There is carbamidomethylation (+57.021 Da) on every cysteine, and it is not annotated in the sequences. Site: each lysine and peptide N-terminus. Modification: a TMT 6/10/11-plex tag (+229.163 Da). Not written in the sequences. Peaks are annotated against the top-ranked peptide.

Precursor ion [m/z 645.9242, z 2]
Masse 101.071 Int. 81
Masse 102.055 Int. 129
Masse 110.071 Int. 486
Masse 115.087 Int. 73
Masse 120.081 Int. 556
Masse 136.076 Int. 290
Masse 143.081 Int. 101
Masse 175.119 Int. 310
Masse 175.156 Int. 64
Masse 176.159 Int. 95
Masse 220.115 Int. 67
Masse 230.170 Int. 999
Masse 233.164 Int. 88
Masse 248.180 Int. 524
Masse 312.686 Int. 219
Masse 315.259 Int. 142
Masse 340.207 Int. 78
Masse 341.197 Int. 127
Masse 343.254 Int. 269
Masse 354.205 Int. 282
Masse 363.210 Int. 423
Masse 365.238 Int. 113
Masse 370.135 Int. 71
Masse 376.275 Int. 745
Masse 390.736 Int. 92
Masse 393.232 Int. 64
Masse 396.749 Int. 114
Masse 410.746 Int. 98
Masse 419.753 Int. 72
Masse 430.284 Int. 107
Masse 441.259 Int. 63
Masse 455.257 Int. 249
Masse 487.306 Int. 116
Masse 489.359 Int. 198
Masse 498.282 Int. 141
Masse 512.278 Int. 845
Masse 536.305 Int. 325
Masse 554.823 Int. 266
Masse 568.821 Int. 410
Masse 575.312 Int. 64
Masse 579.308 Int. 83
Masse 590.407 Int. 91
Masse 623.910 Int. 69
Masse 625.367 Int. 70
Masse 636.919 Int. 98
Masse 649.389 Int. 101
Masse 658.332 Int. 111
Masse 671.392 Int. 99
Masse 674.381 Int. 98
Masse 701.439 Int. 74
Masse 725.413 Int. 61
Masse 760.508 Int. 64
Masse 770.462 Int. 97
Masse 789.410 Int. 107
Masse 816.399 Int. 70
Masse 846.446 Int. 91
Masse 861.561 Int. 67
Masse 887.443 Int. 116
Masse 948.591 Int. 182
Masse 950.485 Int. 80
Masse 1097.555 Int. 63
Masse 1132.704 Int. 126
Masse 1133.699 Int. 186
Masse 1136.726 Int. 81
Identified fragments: 376.275 (y1 +K), 489.359 (y2 +L), 590.407 (y3 +T), 760.508 (y5 +GL), 861.561 (y6 +T), 948.591 (y7 +S), 343.254 (b1 +L), 430.284 (b2 +S), 701.439 (b5 +TGL), 315.259 (a1), 636.919 (precursor-H2O++), 230.170 (intact tag)
Call: LSTGLTLK
Assignment confidence: confident
Could also be: nothing close
Chemical formula: C53[13C]8H109N11[15N]2O16 | Theoretical neutral mass: 1289.8324 Da | Intensity explained: 26% | Cleavages seen: 6 of 7 | Protein's organism: Oceanidesulfovibrio marinus | Precursor neutral mass: 1289.834 Da | Termini: one end was not made by the enzyme

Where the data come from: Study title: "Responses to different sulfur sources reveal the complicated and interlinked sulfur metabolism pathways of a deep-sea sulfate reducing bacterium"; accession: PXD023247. This one is from Oceanidesulfovibrio marinus. Conditions of this sample: run type: fraction series; strain: CS1; material: cells. Cleavage enzyme: trypsin. Acquired on Q Exactive Plus with HCD.